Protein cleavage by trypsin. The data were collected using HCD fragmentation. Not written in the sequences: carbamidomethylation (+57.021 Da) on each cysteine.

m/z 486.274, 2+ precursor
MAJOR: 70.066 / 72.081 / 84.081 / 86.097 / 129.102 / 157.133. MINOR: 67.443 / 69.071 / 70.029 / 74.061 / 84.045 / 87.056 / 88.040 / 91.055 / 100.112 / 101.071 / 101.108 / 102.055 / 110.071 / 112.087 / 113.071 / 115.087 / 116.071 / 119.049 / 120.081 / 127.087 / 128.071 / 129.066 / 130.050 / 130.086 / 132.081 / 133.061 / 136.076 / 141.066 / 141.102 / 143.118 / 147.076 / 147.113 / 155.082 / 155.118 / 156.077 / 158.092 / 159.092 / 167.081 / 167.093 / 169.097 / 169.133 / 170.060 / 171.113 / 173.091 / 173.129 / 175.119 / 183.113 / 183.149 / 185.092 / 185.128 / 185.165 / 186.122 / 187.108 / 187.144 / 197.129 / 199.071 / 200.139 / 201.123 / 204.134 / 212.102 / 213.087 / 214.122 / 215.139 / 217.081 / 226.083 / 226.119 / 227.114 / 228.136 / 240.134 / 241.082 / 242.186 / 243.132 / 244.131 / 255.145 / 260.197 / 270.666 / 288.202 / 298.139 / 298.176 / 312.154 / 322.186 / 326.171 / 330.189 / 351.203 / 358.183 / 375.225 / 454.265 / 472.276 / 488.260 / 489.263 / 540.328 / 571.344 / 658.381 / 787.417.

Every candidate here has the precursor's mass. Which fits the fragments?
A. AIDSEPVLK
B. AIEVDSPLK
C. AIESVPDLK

The answer is AIESVPDLK, option C.

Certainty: confident
Fragment annotation:
| m/z | ion |
|---|---|
| 147.113 | y1 |
| 260.197 | y2 |
| 375.225 | y3 |
| 472.276 | y4 |
| 571.344 | y5 |
| 658.381 | y6 |
| 787.417 | y7 |
| 185.128 | b2 |
| 129.102 | y1-H2O |
| 130.086 | y1-NH3 |
| 242.186 | y2-H2O |
| 454.265 | y4-H2O |
| 157.133 | a2 |
| 169.097 | internal SV-H2O |
| 169.133 | internal VP-CO |
| 185.092 | internal PD-CO |
| 187.108 | internal SV |
| 197.129 | internal VP |
| 199.071 | internal ES-H2O |
| 213.087 | internal PD |
| 215.139 | internal IE-CO |
| 217.081 | internal ES |
| 243.132 | internal IE |
| 312.154 | internal VPD |
| 326.171 | internal PDL |
| 70.066 | P immonium |
| 72.081 | V immonium |
| 84.045 | E-H2O immonium |
| 84.081 | K-NH3 immonium |
| 86.097 | L/I immonium |
| 88.040 | D immonium |
| 101.108 | K immonium |
| 102.055 | E immonium |